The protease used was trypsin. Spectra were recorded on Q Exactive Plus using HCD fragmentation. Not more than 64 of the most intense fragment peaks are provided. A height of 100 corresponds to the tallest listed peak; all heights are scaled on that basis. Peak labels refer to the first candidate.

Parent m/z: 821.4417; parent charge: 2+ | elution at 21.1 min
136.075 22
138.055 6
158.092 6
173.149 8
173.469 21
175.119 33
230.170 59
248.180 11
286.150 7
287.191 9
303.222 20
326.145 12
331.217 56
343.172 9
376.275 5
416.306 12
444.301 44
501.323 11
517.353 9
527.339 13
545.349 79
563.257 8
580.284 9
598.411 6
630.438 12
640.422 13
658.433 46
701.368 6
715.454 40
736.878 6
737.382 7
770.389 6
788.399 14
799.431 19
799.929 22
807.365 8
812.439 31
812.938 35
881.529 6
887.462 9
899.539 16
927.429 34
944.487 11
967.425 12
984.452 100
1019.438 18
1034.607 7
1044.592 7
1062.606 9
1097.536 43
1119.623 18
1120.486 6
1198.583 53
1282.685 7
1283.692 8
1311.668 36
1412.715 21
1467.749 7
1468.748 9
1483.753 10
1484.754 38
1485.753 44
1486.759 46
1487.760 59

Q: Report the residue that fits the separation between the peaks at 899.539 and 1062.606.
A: The gap equals 163.067 and corresponds to tyrosine (Y), which has a residue mass of 163.063.

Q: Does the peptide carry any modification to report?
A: Affirmative: a TMT 6/10/11-plex tag on the N-terminus.

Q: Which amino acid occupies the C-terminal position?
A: Arginine [R].

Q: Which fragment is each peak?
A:
- 175.119: y1
- 580.284: y5
- 927.429: y8
- 984.452: y9
- 1097.536: y10
- 1198.583: y11
- 1311.668: y12
- 331.217: b1
- 444.301: b2
- 545.349: b3
- 658.433: b4
- 715.454: b5
- 899.539: b7
- 1062.606: b8
- 1119.623: b9
- 1282.685: b10
- 158.092: y1-17
- 286.150: y2-17
- 343.172: y3-17
- 563.257: y5-17
- 967.425: y9-17
- 527.339: b3-18
- 640.422: b4-18
- 881.529: b7-18
- 1044.592: b8-18
- 303.222: a1
- 416.306: a2
- 517.353: a3
- 630.438: a4
- 1034.607: a8
- 812.439: precursor-18^2+
- 136.075: imm Y
- 230.170: intact tag
- 812.938: precursor-18^2+ iso1
- 1283.692: b10 iso1

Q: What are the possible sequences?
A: (+229.16)-TLTIGPSYGYGQR (99%)

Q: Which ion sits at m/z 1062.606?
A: m/z 1062.606 = b8; the first 8 residues (TLTIGPSY), charge 1+.

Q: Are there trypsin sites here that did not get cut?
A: No site was missed.

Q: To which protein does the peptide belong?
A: peptidylprolyl isomerase (CTHT_0048110, G0SAX2, Chaetomium thermophilum), residues 96 to 108.